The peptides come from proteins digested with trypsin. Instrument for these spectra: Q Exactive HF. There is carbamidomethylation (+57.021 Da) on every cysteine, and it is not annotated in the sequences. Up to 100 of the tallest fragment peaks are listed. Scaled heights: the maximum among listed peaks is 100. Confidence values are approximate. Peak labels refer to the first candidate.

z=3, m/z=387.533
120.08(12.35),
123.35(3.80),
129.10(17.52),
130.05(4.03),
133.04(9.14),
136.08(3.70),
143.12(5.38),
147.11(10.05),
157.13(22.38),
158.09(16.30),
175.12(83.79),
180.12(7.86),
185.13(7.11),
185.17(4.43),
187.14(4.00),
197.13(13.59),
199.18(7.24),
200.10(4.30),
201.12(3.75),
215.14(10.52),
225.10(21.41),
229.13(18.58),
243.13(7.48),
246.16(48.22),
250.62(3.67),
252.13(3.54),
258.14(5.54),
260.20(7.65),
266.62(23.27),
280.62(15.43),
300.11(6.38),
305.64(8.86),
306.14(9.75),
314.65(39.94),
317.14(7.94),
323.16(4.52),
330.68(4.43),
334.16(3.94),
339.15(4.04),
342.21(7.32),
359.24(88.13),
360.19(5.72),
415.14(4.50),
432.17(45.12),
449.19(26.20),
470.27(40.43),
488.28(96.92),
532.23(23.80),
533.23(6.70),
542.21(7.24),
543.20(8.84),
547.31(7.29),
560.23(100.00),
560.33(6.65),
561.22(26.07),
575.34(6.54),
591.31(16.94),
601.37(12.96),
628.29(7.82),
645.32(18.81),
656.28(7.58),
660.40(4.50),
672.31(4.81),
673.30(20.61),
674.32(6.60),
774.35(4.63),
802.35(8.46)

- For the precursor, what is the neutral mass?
  That works out to 1159.577 Da: (m/z − 1.00728) × 3.

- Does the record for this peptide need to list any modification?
  No, none to report.

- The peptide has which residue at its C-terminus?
  Arginine (R)

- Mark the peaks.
  133.04 [a1] | 157.13 [internal LA-CO] | 158.09 [y1-NH3] | 175.12 [y1] | 180.12 [y3^2] | 185.13 [internal LA] | 215.14 [internal LE-CO] | 229.13 [y2-NH3] | 243.13 [internal LE] | 246.16 [y2] | 280.62 [b4^2] | 300.11 [b2-NH3] | 317.14 [b2] | 342.21 [y3-NH3] | 359.24 [y3] | 415.14 [b3-NH3] | 432.17 [b3] | 470.27 [y4-H2O] | 488.28 [y4] | 532.23 [a4] | 542.21 [b4-H2O] | 543.20 [b4-NH3] | 560.23 [b4] | 601.37 [y5] | 656.28 [b5-NH3] | 802.35 [b6]

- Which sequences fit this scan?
  CRDQLELAR - 99%

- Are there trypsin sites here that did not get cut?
  Total missed: 1 (after R2).

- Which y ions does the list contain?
  y1, y2, y3, y4 and y5.

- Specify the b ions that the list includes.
  b2, b3, b4 and b6.

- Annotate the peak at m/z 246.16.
  That's y2 at m/z 246.16, in other words the last 2 residues (AR), charge 1+.